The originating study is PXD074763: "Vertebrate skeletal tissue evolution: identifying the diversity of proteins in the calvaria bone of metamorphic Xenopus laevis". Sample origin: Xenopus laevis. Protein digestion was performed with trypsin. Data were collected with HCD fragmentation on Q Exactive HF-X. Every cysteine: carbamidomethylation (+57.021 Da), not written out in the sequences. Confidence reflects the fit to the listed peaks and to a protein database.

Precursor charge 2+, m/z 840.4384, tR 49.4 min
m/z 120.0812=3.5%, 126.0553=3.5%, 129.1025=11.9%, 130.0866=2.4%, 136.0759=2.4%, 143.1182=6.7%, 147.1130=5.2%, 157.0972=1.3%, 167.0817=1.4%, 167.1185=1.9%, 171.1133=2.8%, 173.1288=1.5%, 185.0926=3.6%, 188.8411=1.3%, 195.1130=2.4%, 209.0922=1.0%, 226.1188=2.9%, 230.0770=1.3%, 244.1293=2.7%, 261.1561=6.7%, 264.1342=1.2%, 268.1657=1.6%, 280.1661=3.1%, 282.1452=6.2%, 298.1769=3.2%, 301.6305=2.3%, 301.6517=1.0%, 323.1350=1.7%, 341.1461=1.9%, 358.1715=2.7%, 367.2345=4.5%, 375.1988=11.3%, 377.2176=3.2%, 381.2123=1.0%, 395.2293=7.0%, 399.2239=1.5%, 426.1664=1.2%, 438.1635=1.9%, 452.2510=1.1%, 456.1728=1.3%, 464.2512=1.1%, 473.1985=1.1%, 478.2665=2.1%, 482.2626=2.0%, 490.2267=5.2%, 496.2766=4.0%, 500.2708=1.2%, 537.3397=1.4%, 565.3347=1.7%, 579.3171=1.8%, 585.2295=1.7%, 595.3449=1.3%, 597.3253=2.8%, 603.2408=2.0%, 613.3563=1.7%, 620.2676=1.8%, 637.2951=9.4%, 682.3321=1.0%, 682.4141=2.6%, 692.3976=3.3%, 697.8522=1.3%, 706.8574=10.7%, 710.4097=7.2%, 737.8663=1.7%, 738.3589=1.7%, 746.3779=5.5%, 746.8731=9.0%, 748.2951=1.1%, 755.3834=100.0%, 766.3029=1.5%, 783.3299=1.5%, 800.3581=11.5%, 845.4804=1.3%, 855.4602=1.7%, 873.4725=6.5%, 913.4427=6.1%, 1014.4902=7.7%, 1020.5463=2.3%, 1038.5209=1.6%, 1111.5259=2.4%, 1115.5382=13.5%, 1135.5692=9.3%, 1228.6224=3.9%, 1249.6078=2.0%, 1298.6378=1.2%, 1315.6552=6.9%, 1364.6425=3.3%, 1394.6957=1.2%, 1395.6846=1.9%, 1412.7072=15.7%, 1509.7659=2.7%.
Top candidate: GLPPSITTLYFDNNK - 99%
Modifications: none
Formula: C77H118N18O24
Theoretical neutral mass: 1678.8566 Da
Error: +3.3 ppm
Residues the ladder does not order: G1-L2
Annotated peaks: 755.3834 y13++, 1412.7072 y12, 1115.5382 y9, 129.1025 y1-H2O, 800.3581 y6, 375.1988 y3, 706.8574 y12++, 637.2951 y5, 746.8731 y13-NH3++, 1014.4902 y8, 395.2293 internal-LPPS, 1315.6552 y11, 143.1182 a2, 261.1561 y2, 282.1452 internal-PPS, 913.4427 y7, 746.3779 y13-H2O++, 490.2267 y4, 147.1130 y1, 496.2766 internal-PPSIT, 1228.6224 y10, 185.0926 internal-PS, 120.0812 immonium F, 298.1769 internal-PSI, 280.1661 internal-PSI-H2O, 171.1133 b2, 597.3253 internal-PPSITT, 1509.7659 y13, 358.1715 y3-NH3, 244.1293 y2-NH3, 130.0866 y1-NH3, 136.0759 immonium Y, 195.1130 internal-PP, 1395.6846 y12-NH3, 167.1185 internal-PP-CO, 620.2676 y5-NH3, 613.3563 internal-PSITTL, 565.3347 b6, 268.1657 b3, 399.2239 internal-PSIT, 783.3299 y6-NH3, 167.0817 internal-PS-H2O, 537.3397 a6, 230.0770 internal-DN, 157.0972 internal-PS-CO, 697.8522 y12-H2O++, 264.1342 internal-PPS-H2O, 1298.6378 y11-NH3, 500.2708 internal-PSITT, 426.1664 internal-YFD, 1394.6957 y12-H2O, 473.1985 y4-NH3, 452.2510 b5